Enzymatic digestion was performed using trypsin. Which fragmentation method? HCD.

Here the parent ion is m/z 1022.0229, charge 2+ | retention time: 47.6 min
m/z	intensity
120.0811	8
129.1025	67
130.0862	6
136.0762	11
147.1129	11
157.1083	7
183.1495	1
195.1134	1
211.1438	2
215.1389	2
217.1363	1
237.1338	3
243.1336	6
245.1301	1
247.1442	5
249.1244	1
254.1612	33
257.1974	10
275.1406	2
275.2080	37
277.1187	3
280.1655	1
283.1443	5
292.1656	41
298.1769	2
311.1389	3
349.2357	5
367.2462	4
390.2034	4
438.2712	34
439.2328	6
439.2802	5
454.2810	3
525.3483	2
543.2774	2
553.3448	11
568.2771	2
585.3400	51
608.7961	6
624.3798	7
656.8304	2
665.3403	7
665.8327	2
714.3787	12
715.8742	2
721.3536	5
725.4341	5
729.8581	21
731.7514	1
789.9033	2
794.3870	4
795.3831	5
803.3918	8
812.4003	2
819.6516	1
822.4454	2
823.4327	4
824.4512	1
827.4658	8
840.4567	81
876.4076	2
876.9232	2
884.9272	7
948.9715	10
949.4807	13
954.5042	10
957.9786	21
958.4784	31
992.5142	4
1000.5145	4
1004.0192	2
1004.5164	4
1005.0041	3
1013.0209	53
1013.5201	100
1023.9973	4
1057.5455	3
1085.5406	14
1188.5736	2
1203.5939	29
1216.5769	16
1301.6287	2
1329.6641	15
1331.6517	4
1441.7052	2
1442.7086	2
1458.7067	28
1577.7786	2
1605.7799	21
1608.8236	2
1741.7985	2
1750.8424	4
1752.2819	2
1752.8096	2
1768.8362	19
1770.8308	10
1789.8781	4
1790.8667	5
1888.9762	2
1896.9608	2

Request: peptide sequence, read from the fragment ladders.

The precursor ion at m/z 1022.0229 carries charge 2+, so its neutral mass is 2042.031 Da.

y series (read from the C-terminus; start 19.018, water plus a proton):
y1 147.1129: +128.0951 = K
y2 275.2080: +128.0951 = K
y3 438.2712: +163.0632 = Y
y4 585.3400: +147.0688 = F
y5 714.3787: +129.0387 = E
y6 827.4658: +113.0871 = L/I
y? 1203.5939: +376.1281 = a gap, left open
y? 1789.8781: +586.2842 = a gap, left open
Spacing between the final y ion and MH+: 253.16 = maybe P + R; order not shown

b series read N-terminus first; origin at a proton (1.007):
b2 254.1612: +253.1539 = maybe P + R; order not shown
b3 367.2462: +113.0850 = L/I
b4 454.2810: +87.0348 = S
b5 553.3448: +99.0638 = V
b6 624.3798: +71.0350 = A
b7 725.4341: +101.0543 = T
b8 840.4567: +115.0226 = D
b9 954.5042: +114.0475 = N
b10 1085.5406: +131.0364 = M
b11 1216.5769: +131.0363 = M
b12 1329.6641: +113.0872 = L/I
b13 1458.7067: +129.0426 = E
b14 1605.7799: +147.0732 = F
b15 1768.8362: +163.0563 = Y
The whole peptide (MH+ - H2O) lies 256.19 above the last b ion, matching possibly K + K

These steps get as far as <gap 253.1539>LSVATDNMMLEFYKK, leaving the gaps open. Read L as L or I.

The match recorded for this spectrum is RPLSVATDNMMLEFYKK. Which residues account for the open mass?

RP weighs 253.154, for the gap of 253.1539.
Whole peptide: calculated 2042.033 Da, measured 2042.031.

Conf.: firm
Peak annotations: 147.1129 = y1, 275.2080 = y2, 438.2712 = y3, 585.3400 = y4, 714.3787 = y5, 827.4658 = y6, 1203.5939 = y9, 795.3831 = y13^2, 1789.8781 = y15, 254.1612 = b2, 367.2462 = b3, 454.2810 = b4, 553.3448 = b5, 624.3798 = b6, 725.4341 = b7, 840.4567 = b8, 954.5042 = b9, 1085.5406 = b10, 543.2774 = b10^2, 1216.5769 = b11, 608.7961 = b11^2, 1329.6641 = b12, 665.3403 = b12^2, 1458.7067 = b13, 729.8581 = b13^2, 1605.7799 = b14, 803.3918 = b14^2, 1768.8362 = b15, 884.9272 = b15^2, 1896.9608 = b16, 948.9715 = b16^2, 129.1025 = y1-H2O, 130.0862 = y1-NH3, 257.1974 = y2-H2O, 237.1338 = b2-NH3, 349.2357 = b3-H2O, 822.4454 = b8-H2O, 823.4327 = b8-NH3, 656.8304 = b12-NH3^2, 721.3536 = b13-NH3^2, 794.3870 = b14-H2O^2, 1750.8424 = b15-H2O, 876.4076 = b15-NH3^2, 525.3483 = a5, 1057.5455 = a10, 1577.7786 = a14, 1013.0209 = parent-H2O^2, 1013.5201 = parent-NH3^2, 183.1495 = internal PL-CO, 211.1438 = internal PL, 215.1389 = internal LE-CO, 217.1363 = internal ML-CO, 243.1336 = internal LE, 245.1301 = internal ML, 249.1244 = internal EF-CO, 277.1187 = internal EF, 280.1655 = internal PLS-H2O, 283.1443 = internal FY-CO, 292.1656 = internal YK, 298.1769 = internal PLS, 311.1389 = internal FY, 390.2034 = internal LEF, 439.2328 = internal FYK, 568.2771 = internal EFYK, 120.0811 = imm F, 136.0762 = imm Y, 949.4807 = b16^2 M+1, 1790.8667 = y15 M+1